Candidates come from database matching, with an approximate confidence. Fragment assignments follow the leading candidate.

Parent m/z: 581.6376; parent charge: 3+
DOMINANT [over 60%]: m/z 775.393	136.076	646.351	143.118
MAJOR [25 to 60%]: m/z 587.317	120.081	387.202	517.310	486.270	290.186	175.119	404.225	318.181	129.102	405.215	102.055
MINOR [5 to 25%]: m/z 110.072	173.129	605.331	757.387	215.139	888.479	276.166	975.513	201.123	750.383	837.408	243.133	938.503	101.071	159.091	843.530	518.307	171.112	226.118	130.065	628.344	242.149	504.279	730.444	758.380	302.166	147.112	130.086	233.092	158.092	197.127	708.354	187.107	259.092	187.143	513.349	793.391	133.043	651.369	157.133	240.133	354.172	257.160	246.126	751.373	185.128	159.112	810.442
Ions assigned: y1 175.119, y2 276.166, y3 404.225, y4 517.310, y5 646.351, y6 775.393, y7 888.479, y8 975.513, b1 171.112, b2 318.181, b3 405.215, b4 504.279, b5 605.331, y1-NH3 158.092, y5-H2O 628.344, y6-H2O 757.387, b3-H2O 387.202, b4-H2O 486.270, b5-H2O 587.317, b6-H2O 750.383, b7-H2O 837.408, a1 143.118, a2 290.186, SV-CO internal 159.112, VT-CO internal 173.129, SV internal 187.107, VT internal 201.123, LE-CO internal 215.139, LQ internal 242.149, LE internal 243.133, EE internal 259.092, imm. Q 101.071, imm. E 102.055, imm. F 120.081, imm. Y 136.076
Candidate: (cam)-IFSVTYSLEELQTR
Conf.: 0.90
Modifications: carbamidomethylation on the N-terminus; Chemical formula: C78H123N19O26; Theoretical neutral mass: 1741.8887 Da; Precursor error: +1.3 ppm; Explained intensity: 79%; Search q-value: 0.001; Precursor neutral mass: 1741.891 Da; Stretches of unproven order: none

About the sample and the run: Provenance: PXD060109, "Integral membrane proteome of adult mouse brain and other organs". Origin (species): Mus musculus. Recorded for this sample: genotype: wild type; material: bladder; extract: integral membrane fraction (carbonate-extracted); time: adult. Protease used: trypsin.